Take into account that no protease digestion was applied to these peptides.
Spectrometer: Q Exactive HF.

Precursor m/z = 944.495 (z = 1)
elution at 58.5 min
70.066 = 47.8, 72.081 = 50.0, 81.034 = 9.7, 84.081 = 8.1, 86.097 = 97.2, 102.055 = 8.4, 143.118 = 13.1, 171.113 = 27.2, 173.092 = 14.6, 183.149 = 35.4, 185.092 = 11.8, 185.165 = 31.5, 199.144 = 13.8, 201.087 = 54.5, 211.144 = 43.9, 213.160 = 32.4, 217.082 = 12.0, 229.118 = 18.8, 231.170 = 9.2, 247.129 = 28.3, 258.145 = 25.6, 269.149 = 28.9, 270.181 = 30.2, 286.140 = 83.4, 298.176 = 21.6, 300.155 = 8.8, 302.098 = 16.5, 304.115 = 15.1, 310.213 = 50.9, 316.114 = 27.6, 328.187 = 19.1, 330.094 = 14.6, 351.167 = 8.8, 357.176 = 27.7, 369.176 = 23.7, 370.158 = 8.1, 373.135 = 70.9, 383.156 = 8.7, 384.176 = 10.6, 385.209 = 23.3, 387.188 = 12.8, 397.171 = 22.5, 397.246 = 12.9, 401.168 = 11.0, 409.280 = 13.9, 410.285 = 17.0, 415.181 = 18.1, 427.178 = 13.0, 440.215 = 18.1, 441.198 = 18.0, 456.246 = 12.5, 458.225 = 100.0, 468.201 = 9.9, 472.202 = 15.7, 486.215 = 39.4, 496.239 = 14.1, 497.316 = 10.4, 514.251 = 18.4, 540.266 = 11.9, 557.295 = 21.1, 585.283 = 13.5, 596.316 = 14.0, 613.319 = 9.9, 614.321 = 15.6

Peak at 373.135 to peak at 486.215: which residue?
Observed difference: 113.080. Matching residue: leucine or isoleucine (L/I). Residue mass: 113.084.

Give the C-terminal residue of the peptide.
The residue is leucine or isoleucine (L/I).

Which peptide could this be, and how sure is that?
AEDGIVLDL (0.95)

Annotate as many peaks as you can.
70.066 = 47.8 n/a, 72.081 = 50.0 imm V, 81.034 = 9.7 n/a, 84.081 = 8.1 n/a, 86.097 = 97.2 imm L/I, 102.055 = 8.4 imm E, 143.118 = 13.1 n/a, 171.113 = 27.2 n/a, 173.092 = 14.6 a2, 183.149 = 35.4 n/a, 185.092 = 11.8 n/a, 185.165 = 31.5 n/a, 199.144 = 13.8 n/a, 201.087 = 54.5 b2, 211.144 = 43.9 n/a, 213.160 = 32.4 n/a, 217.082 = 12.0 n/a, 229.118 = 18.8 y2-H2O, 231.170 = 9.2 n/a, 247.129 = 28.3 y2, 258.145 = 25.6 n/a, 269.149 = 28.9 n/a, 270.181 = 30.2 int GIV, 286.140 = 83.4 int DGI, 298.176 = 21.6 n/a, 300.155 = 8.8 n/a, 302.098 = 16.5 int EDG, 304.115 = 15.1 n/a, 310.213 = 50.9 n/a, 316.114 = 27.6 b3, 328.187 = 19.1 int VLD, 330.094 = 14.6 n/a, 351.167 = 8.8 n/a, 357.176 = 27.7 n/a, 369.176 = 23.7 n/a, 370.158 = 8.1 n/a, 373.135 = 70.9 b4, 383.156 = 8.7 n/a, 384.176 = 10.6 n/a, 385.209 = 23.3 int DGIV, 387.188 = 12.8 n/a, 397.171 = 22.5 n/a, 397.246 = 12.9 n/a, 401.168 = 11.0 n/a, 409.280 = 13.9 n/a, 410.285 = 17.0 n/a, 415.181 = 18.1 int EDGI, 427.178 = 13.0 n/a, 440.215 = 18.1 n/a, 441.198 = 18.0 n/a, 456.246 = 12.5 n/a, 458.225 = 100.0 a5, 468.201 = 9.9 n/a, 472.202 = 15.7 n/a, 486.215 = 39.4 b5, 496.239 = 14.1 n/a, 497.316 = 10.4 n/a, 514.251 = 18.4 n/a, 540.266 = 11.9 n/a, 557.295 = 21.1 a6, 585.283 = 13.5 b6, 596.316 = 14.0 n/a, 613.319 = 9.9 n/a, 614.321 = 15.6 n/a

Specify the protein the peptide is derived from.
Phenazine biosynthesis-like domain-containing protein (PBLD, P30039), residues 115 to 123.

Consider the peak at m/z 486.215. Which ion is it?
The ion at m/z 486.215 is b5, corresponding to the first 5 residues (AEDGI), charge 1+.

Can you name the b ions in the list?
b2, b3, b4, b5 and b6.